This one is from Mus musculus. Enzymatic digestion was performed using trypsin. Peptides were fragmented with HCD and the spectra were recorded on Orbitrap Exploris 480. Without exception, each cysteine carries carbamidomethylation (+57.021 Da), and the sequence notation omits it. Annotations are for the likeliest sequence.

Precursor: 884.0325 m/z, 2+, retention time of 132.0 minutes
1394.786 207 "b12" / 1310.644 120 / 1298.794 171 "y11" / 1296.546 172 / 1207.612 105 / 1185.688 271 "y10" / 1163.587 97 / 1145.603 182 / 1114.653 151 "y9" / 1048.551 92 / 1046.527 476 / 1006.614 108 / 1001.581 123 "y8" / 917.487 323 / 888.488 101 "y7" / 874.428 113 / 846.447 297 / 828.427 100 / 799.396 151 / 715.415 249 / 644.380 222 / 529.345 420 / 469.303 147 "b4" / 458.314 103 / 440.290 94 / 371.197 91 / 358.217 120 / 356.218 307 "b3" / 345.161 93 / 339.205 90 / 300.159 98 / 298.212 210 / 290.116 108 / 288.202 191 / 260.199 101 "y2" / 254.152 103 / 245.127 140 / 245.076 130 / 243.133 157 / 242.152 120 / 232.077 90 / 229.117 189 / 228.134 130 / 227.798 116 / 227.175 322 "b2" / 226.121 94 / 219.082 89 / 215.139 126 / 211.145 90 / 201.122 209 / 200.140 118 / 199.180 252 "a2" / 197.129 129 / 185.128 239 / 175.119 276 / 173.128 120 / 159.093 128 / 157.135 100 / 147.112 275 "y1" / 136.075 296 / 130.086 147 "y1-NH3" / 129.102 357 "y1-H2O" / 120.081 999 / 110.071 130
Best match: LLELLALLDREDILK
Est. probability: 99%
Formula: C81H143N19O24; Monoisotopic mass: 1766.0553 Da; Backbone bonds with an ion: 10 of 14; From protein: Myeloid differentiation primary response protein MyD88 (Myd88, P22366); Order not fixed by the main ion series: D9-D12
Likely interfering peptide: LALADAGDTVEDANFVEAMADAGILR [z=3] - y1 175.12, b2 185.13, y2 288.20, b3 298.21, y5 529.35, y7 715.42, y9 917.49, y10 1046.53, y11 1145.60